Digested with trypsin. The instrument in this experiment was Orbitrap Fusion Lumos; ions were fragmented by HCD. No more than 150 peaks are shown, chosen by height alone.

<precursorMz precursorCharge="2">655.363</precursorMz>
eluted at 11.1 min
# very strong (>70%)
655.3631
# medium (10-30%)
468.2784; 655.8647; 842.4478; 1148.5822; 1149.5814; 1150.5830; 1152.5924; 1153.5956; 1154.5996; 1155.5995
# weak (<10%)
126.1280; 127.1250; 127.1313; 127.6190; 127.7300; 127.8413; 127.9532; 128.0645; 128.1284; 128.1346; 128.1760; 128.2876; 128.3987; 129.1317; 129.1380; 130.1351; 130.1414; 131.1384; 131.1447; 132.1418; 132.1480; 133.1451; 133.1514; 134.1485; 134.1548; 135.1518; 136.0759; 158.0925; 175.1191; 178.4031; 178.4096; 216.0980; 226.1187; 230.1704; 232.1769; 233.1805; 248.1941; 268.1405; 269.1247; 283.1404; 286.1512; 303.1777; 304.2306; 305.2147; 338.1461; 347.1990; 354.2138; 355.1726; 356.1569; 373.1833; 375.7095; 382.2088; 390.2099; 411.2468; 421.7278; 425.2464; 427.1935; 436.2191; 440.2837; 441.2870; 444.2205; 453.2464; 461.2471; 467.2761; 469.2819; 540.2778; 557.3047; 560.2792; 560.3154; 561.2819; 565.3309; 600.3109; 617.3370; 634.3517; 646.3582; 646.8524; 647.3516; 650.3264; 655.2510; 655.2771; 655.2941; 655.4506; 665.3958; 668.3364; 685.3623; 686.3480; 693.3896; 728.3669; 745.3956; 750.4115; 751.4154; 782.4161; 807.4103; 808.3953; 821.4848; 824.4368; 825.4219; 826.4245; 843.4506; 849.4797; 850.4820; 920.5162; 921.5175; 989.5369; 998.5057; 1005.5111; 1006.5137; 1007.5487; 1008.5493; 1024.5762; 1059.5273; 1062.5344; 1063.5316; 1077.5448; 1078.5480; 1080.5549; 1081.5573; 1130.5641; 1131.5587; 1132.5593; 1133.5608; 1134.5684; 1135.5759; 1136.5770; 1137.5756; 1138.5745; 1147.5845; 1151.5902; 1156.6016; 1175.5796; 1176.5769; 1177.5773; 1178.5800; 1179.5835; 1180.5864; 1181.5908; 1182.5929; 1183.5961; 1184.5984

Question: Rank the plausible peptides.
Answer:
- [+304.2071]-YPQGVASQR: 99%

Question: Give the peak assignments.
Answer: reporter ion = 126.1280; reporter ion = 127.1250; reporter ion = 127.1313; reporter ion = 128.1284; reporter ion = 128.1346; reporter ion = 129.1317; reporter ion = 129.1380; reporter ion = 130.1351; reporter ion = 130.1414; reporter ion = 131.1384; reporter ion = 131.1447; reporter ion = 132.1418; reporter ion = 132.1480; reporter ion = 133.1451; reporter ion = 133.1514; reporter ion = 134.1485; reporter ion = 134.1548; reporter ion = 135.1518; Imm-Y = 136.0759; y1-NH3 = 158.0925; y1 = 175.1191; internal-PQG = 283.1404; y2-NH3 = 286.1512; y2 = 303.1777; cleaved tag = 305.2147; y3-NH3 = 373.1833; internal-PQGV = 382.2088; y3 = 390.2099; y8(2+) = 421.7278; a1 = 440.2837; a1 iso1 = 441.2870; y4-NH3 = 444.2205; internal-PQGVA = 453.2464; y4 = 461.2471; b1 = 468.2784; b1 iso1 = 469.2819; internal-PQGVAS = 540.2778; y5 = 560.3154; b2 = 565.3309; y6-NH3 = 600.3109; y6 = 617.3370; p-H2O(2+) = 646.3582; p(2+) = 655.3631; p(2+) iso1 = 655.8647; a3 = 665.3958; b3 = 693.3896; y7-NH3 = 728.3669; y7 = 745.3956; b4 = 750.4115; b4 iso1 = 751.4154; a5 = 821.4848; y8-H2O = 824.4368; y8-NH3 = 825.4219; y8-NH3 iso1 = 826.4245; y8 = 842.4478; y8 iso1 = 843.4506; b5 = 849.4797; b5 iso1 = 850.4820; b6 = 920.5162; b6 iso1 = 921.5175; b7-H2O = 989.5369; b7 = 1007.5487; b7 iso1 = 1008.5493

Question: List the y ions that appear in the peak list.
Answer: y1, y2, y3, y4, y5, y6, y7 and y8.

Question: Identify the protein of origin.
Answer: Insulin-like growth factor 2 mRNA-binding protein 2 (IGF2BP2, Q9Y6M1), residues 589 to 597.

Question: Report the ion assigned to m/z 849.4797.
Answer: The ion b5 accounts for m/z 849.4797: the first 5 residues (YPQGV), charge 1+.

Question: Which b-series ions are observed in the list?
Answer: b1, b2, b3, b4, b5, b6 and b7.